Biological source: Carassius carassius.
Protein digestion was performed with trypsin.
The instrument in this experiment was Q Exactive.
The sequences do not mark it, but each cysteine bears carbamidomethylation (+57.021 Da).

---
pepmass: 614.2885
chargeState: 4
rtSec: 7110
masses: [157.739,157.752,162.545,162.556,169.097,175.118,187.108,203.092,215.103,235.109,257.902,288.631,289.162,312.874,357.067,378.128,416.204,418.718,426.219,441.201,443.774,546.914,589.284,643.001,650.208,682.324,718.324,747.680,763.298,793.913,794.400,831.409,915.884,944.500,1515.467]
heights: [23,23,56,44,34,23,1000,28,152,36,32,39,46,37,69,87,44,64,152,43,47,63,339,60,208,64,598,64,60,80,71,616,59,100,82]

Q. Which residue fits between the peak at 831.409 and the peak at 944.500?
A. The difference is 113.091, which corresponds to leucine or isoleucine (L/I), residue mass 113.084.

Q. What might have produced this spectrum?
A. DVDDFFEHEKTFLLEYHNR [99%]

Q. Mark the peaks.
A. 175.118 -> y1, 187.108 -> a2, 215.103 -> b2, 289.162 -> y2, 378.128 -> internal DDF, 416.204 -> y6²⁺, 426.219 -> y3, 589.284 -> y4, 718.324 -> y5, 793.913 -> y12²⁺, 831.409 -> y6, 944.500 -> y7

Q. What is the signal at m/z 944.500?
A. m/z 944.500 is identified as y7, representing the last 7 residues (LLEYHNR), charge 1+.